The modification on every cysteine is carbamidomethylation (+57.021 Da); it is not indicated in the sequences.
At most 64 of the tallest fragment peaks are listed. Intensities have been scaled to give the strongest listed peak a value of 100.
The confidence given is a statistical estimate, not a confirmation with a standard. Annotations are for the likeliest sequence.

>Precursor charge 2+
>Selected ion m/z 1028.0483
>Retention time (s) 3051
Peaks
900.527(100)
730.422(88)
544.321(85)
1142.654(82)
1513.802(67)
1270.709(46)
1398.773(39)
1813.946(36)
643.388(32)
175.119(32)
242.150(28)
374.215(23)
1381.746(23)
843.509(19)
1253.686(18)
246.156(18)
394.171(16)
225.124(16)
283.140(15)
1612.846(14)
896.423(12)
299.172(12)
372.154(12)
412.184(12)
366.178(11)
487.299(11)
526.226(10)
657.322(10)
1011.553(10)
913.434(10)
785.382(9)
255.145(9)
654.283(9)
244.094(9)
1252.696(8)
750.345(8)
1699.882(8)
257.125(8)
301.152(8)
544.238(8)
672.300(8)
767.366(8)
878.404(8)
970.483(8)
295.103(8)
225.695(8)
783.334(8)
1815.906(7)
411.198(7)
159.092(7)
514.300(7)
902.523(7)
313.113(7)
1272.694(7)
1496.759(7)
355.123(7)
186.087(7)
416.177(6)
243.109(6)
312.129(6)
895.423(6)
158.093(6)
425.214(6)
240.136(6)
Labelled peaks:
y1 +R 175.119
y2 +A 246.156
y3 +Q 374.215
y4 +L 487.299
y5 +G 544.321
y6 +V 643.388
y7 +S 730.422
y8 +L 843.509
y9 +G 900.527
y11 +IE 1142.654
y12 +Q 1270.709
y13 +Q 1398.773
y14 +D 1513.802
y18 1813.946
b2 +IQ 242.150
b3 +G 299.172
b7 657.322
b8 +Q 785.382
b9 +Q 913.434
y1-NH3 158.093
y10-H2O 1011.553
y12-H2O 1252.696
y12-NH3 1253.686
y13-NH3 1381.746
b2-NH3 225.124
b5-H2O 425.214
b8-H2O 767.366
b9-H2O 895.423
internal-QG 186.087
internal-QGG 243.109
internal-DQ 244.094
internal-QQ 257.125
internal-GGSV 301.152
internal-DQQ 372.154
Putative peptide: IQGGSVDQQIEGLSVGLQAR
Confidence: almost certain, 99%
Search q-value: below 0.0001 | Taxon: Streptomyces peucetius | Neutral mass: 2054.082 Da | Order not shown by the fragments: I1-Q2, G4-V6, I10-E11

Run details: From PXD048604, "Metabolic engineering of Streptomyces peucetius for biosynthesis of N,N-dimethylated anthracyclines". Species of origin: Streptomyces peucetius subsp. caesius. Digestion: trypsin. Note that the data were acquired on Q Exactive HF with HCD fragmentation.